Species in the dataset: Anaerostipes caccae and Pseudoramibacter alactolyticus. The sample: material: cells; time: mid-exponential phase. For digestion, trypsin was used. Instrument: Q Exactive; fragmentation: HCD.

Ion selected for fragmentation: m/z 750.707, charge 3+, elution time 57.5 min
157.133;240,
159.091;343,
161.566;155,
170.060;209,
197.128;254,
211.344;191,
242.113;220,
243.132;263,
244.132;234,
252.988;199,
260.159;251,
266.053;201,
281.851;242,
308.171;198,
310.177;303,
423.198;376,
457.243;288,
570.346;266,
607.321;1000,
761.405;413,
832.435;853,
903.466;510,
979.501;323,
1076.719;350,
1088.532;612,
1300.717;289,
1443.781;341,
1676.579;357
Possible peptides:
* AIGHLDPGAASTAEM[+15.9949]LEIFYK [90%]
Modified residues: oxidation on M15
Calculated monoisotopic mass: 2249.1038 Da
Matched intensity: 53%
Cleavages seen: 7 of 20
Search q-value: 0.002
Source protein: phosphoenolpyruvate--glycerone phosphotransferase (dhaL, E6MG44)
Protein positions: 191-211
Taxon: Pseudoramibacter alactolyticus
Observed mass: 2249.099 Da
Residues whose order the peaks leave open: A1-D6, P7-G8, S11-A13, E14-I18, Y20-K21
Assignments: {"a2": 157.13, "internal LE": 243.13, "internal IGH": 308.17, "y2": 310.18, "internal GHLD": 423.20, "y3": 457.24, "b6": 607.32, "b8": 761.41, "b9": 832.44, "b10": 903.47, "y8": 1088.53}